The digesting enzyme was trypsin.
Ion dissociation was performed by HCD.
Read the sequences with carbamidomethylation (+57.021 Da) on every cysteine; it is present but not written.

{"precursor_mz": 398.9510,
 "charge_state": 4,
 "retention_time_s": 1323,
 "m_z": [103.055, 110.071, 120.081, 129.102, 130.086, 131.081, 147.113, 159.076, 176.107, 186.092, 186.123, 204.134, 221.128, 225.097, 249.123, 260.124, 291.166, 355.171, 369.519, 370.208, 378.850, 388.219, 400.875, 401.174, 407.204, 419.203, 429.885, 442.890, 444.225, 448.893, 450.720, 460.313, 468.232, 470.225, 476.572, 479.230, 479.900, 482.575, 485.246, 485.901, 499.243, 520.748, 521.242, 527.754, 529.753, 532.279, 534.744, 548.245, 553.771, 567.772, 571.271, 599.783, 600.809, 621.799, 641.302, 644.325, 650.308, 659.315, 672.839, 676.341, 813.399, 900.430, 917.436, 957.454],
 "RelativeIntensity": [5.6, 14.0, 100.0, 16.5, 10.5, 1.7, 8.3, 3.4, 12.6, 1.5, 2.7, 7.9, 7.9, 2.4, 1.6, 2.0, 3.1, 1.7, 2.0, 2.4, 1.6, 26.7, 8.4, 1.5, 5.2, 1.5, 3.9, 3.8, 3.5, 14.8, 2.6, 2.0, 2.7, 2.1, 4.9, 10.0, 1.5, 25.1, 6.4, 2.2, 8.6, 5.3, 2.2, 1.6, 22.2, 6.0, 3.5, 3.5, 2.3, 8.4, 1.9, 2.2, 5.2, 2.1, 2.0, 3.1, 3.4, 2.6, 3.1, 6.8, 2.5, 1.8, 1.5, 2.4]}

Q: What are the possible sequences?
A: FTGSHKERFDPSGK
Match probability: 99%
Alternative assignments: none

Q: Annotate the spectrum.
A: 120.081 (immonium F), 388.219 (y4), 482.575 (y13+++), 129.102 (y1-H2O), 448.893 (y12+++), 110.071 (immonium H), 130.086 (y1-NH3), 400.875 (y10+++), 147.113 (y1), 204.134 (y2), 221.128 (a2), 532.279 (y9++), 600.809 (y10++), 429.885 (y11+++), 548.245 (internal ERFD), 159.076 (internal TG), 650.308 (y6), 644.325 (y11++), 672.839 (y12++), 291.166 (y3), 468.232 (y8++), 186.123 (y2-H2O), 370.208 (y4-H2O), 225.097 (internal SH), 641.302 (b6-NH3), 131.081 (internal TG-CO), 249.123 (b2), 419.203 (internal RFD)

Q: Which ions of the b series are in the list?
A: b2.